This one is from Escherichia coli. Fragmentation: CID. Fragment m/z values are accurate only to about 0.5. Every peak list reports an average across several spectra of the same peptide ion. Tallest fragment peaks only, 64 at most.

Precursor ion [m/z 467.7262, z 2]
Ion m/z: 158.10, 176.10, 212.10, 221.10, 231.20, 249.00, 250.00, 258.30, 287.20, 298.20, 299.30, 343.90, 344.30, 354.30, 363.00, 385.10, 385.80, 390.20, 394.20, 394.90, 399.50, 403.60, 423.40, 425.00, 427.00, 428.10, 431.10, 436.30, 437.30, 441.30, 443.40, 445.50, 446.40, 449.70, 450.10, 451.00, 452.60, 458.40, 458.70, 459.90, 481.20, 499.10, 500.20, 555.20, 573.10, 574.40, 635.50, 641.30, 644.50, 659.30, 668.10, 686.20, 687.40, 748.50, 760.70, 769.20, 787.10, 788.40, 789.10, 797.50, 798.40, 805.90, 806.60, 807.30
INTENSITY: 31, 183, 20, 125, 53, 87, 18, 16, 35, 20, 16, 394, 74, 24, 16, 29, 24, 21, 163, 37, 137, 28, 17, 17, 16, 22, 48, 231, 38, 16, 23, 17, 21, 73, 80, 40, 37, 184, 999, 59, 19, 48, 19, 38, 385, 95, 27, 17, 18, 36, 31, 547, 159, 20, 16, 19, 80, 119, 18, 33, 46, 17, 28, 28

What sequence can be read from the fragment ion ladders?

Precursor m/z = 467.7262, charge = 2+, neutral mass = 933.438 Da.

y ladder from the C-terminus, baseline water + proton = 19.018:
y(n) 436.30: +417.28 = a stretch of undetermined residues
y(n) 573.10: +136.80 = H
y(n) 686.20: +113.10 = L/I
y(n) 787.10: +100.90 = T
From the last y ion to the whole peptide (MH+): 147.35 = F

b series from the N-terminal end, starting value H+ (1.007):
b2 249.00: +247.99 = a gap (could be F + T, or M(+15.99) + T, in either order)
b4 499.10: +250.10 = a gap (could be C + F, or C + M(+15.99), or H + L/I, or S + Y, in either order)
b(n) 659.30: +160.20 = a gap (could be C + G, in either order)
b(n) 788.40: +129.10 = E
What is left from the last b ion to MH+ less water: 128.03 = K/Q

Together the steps give FTLH[160.20 Da]E(K/Q), with each open stretch written as its mass. L = Leu or Ile.

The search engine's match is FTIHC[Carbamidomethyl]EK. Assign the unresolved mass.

160.20: C[Carbamidomethyl], 160.031 by calculation
The whole peptide comes to 933.438 Da, against 933.438 measured.

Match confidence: 0.99
Fragment assignments:
221.10	a2
249.00	b2
287.20	y4^2
343.90	y5^2 or b3-H2O
394.20	y6^2
436.30	y3
437.30	y3 isotope
458.70	precursor-H2O^2
499.10	b4
500.20	b4 isotope
555.20	y4-H2O
573.10	y4
659.30	b5
686.20	y5
787.10	y6
788.40	b6